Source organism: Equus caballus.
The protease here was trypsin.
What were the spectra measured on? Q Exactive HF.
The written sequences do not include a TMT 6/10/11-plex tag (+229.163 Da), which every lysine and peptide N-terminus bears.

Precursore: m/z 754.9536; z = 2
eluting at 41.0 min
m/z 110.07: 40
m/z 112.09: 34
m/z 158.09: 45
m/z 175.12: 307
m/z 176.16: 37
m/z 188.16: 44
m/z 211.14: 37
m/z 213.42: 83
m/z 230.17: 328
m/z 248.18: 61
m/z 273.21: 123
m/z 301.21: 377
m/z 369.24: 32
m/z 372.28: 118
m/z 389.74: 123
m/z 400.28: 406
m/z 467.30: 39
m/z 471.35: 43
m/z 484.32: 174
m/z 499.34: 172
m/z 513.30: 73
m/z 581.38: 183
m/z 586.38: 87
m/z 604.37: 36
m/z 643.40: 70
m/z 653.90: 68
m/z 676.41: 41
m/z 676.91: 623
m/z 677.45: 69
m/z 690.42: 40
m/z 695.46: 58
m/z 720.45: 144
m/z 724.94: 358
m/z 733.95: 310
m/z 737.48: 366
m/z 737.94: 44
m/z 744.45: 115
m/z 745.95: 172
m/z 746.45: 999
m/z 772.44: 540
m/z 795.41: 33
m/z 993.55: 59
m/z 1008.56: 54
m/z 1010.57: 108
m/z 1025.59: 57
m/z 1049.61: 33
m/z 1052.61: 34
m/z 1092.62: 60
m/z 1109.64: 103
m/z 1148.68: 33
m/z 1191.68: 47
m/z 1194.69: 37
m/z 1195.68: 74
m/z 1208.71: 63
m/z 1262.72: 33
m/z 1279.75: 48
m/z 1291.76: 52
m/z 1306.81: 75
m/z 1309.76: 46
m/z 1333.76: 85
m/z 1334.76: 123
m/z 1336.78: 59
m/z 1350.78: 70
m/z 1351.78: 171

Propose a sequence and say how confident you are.
AVVSGEPRPLVR [very high]

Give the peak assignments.
746.45	precursor-NH3^2+
772.44	b6
400.28	b2
301.21	b1
737.48	y6
230.17	intact tag
175.12	y1
484.32	y4
499.34	b3
745.95	precursor-H2O^2+
720.45	y6-NH3
273.21	a1
372.28	a2
744.45	a6
1010.57	y9
1109.64	y10
586.38	b4
513.30	b8^2+
643.40	b5
1208.71	y11
1092.62	y10-NH3
993.55	y9-NH3
1025.59	b8
1008.56	b8-NH3
1191.68	y11-NH3
158.09	y1-NH3
471.35	a3
467.30	y4-NH3
211.14	internal-PL
112.09	imm(R-NH3)
369.24	y6^2+

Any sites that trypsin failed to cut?
No site was missed.